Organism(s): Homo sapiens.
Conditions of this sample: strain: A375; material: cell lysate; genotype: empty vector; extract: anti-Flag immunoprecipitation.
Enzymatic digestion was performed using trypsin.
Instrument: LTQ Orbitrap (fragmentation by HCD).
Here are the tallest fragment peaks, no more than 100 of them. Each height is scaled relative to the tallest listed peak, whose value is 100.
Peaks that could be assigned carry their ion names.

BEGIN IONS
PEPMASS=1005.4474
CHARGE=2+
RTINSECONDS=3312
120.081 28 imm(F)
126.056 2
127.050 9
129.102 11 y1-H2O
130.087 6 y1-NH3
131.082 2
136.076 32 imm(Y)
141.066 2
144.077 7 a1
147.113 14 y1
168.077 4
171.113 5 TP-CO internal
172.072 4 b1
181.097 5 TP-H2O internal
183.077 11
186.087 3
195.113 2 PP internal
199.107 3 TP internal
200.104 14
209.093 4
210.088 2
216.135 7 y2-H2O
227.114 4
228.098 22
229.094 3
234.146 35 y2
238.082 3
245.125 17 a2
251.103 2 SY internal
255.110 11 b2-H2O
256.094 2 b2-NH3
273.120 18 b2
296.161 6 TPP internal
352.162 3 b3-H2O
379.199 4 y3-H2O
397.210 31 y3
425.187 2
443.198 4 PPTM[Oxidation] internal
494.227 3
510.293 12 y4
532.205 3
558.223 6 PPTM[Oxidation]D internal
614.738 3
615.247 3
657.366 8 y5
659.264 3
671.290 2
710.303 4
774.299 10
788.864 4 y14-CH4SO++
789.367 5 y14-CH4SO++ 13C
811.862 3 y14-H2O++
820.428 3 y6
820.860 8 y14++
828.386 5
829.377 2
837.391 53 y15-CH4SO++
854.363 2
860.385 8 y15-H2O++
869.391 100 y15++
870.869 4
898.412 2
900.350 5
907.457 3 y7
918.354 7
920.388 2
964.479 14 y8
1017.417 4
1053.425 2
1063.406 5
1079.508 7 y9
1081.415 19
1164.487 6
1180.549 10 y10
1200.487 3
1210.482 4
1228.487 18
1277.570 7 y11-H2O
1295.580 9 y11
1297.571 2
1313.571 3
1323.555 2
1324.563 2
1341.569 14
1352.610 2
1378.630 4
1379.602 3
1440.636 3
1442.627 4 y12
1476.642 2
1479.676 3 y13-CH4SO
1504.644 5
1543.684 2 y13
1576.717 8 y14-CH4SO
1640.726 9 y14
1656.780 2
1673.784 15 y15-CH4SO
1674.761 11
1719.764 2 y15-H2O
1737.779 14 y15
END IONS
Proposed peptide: [Carbamidomethyl]-NTPPTM[Oxidation]DTDGSYFLYSK (prob. 0.85); alternatively another sequence or form (prob. 0.15)
Calculated mass: 2008.8724 Da
Explained intensity: 69%
Stretches of unproven order: none